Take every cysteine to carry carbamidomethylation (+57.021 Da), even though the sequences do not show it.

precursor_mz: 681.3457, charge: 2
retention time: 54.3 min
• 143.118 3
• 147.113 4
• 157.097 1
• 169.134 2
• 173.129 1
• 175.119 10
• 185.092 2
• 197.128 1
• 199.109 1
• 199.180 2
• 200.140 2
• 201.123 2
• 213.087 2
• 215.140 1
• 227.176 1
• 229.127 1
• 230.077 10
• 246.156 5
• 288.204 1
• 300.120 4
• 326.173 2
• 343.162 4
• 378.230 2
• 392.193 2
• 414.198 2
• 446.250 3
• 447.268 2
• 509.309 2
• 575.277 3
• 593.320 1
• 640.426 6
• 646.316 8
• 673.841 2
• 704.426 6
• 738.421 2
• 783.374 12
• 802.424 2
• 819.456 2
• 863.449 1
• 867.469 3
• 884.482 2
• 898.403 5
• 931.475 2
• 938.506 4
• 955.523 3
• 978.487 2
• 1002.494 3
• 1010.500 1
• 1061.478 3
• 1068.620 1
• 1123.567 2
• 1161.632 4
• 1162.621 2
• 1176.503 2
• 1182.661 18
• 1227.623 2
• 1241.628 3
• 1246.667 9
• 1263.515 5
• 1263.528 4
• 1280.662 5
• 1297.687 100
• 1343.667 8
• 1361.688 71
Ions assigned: 175.12 = y1, 288.20 = y2, 704.43 = y5, 819.46 = y6, 1246.67 = y10, 230.08 = b2, 343.16 = b3, 414.20 = b4, 640.43 = y5-CH4SO, 802.42 = y6-NH3, 931.48 = y7-NH3, 1002.49 = y8-NH3, 1068.62 = y9-CH4SO, 1182.66 = y10-CH4SO, 1361.69 = p
Matches:
1. DNLAEDIM[Oxidation]RLR | 90%
Mass error: -0.0 ppm
Bonds covered: 8 of 10
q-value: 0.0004
Protein: Vimentin (VIM, P08670)
Position in protein: 176-186
Taxon: Homo sapiens
Precursor neutral mass: 1360.677 Da
Residues the ladder does not order: I7-R9

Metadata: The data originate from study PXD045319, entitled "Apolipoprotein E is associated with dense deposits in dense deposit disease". The sample originates from Homo sapiens. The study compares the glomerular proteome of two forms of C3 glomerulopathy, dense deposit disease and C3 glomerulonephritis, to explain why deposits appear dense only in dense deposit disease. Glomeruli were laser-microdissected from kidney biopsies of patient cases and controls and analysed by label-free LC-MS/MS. Recorded for this sample: material: laser-microdissected glomeruli (FFPE kidney biopsy); clinical group: C3 glomerulonephritis. Digestion of the proteins employed trypsin.